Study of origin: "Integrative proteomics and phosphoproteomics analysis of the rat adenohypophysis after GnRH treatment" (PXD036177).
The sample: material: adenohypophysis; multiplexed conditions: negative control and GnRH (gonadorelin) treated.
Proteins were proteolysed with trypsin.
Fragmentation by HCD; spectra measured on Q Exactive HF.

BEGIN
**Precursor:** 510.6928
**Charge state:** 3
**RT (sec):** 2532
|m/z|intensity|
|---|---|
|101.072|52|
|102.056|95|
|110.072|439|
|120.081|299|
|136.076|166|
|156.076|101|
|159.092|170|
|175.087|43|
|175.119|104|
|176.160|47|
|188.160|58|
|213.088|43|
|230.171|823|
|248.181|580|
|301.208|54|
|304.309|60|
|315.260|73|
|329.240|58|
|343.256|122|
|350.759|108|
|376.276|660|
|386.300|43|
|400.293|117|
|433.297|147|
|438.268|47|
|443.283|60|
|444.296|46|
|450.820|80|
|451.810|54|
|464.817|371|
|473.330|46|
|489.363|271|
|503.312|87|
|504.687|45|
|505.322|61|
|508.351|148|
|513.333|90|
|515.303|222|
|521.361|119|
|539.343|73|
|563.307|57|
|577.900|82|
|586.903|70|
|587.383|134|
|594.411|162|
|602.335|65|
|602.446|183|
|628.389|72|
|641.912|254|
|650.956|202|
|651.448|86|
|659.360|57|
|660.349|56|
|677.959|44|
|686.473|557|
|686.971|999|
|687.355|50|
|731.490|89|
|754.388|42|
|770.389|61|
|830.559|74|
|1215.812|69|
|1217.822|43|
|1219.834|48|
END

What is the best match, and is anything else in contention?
{"(tmt)-IK(tmt)VEILK(tmt)": 0.99}

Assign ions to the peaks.
m/z 102.056: imm E
m/z 230.171: intact tag
m/z 315.260: a1
m/z 343.256: b1
m/z 350.759: b2(2+)
m/z 376.276: y1
m/z 400.293: b3(2+)
m/z 464.817: b4(2+)
m/z 489.363: y2
m/z 504.687: p-H2O(3+)
m/z 521.361: b5(2+)
m/z 577.900: b6(2+)
m/z 594.411: y6(2+)
m/z 602.446: y3
m/z 731.490: y4
m/z 830.559: y5

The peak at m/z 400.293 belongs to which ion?
What appears at m/z 400.293 is b3(2+), namely the first 3 residues (IKV), charge 2+.